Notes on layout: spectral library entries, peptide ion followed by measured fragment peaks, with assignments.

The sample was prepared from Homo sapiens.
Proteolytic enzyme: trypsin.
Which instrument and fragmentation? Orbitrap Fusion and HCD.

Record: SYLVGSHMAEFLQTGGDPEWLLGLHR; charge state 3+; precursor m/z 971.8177
120.081 9 Imm-F
159.091 4 Imm-W
175.119 9 y1
199.108 5 PE-CO internal
223.108 20 a2
227.103 9 PE internal
242.150 3 LQ internal
251.103 19 b2
312.178 9 y2
331.125 5 TGGD internal
364.187 16 b3
413.182 8 PEW internal
425.263 4 y3
441.173 4
442.161 3
482.283 30 y4
484.196 3
526.267 5 PEWL internal
560.817 21 y9(2+)
595.368 32 y5
613.240 5
708.452 28 y6
712.310 4
716.378 4 a7
726.364 5 b7-H2O
744.370 6 b7
760.306 6
780.906 3 y14-H2O(2+)
825.388 4
847.413 3 a8
857.394 3 b8-H2O
859.379 5
873.390 6
875.407 11 b8
894.531 37 y7
946.447 13 b9
1001.450 5 b19-H2O(2+)
1023.573 12 y8
1047.497 3 a10
1075.488 35 b10
1085.546 4 y19(2+)
1102.614 3 y9-H2O
1103.612 6
1120.627 100 y9
1154.563 3
1194.565 5 a11
1222.556 37 b11
1226.109 3
1226.599 5
1235.648 6 y10
1276.135 3
1292.672 11 y11
1307.641 3 a12
1331.578 3
1332.659 4 y12-NH3
1335.638 22 b12
1349.698 28 y12
1352.672 3
1450.744 24 y13
1463.713 8
1464.692 6
1561.792 4
1578.799 6 y14
1793.831 6 b17
Certainty: 99%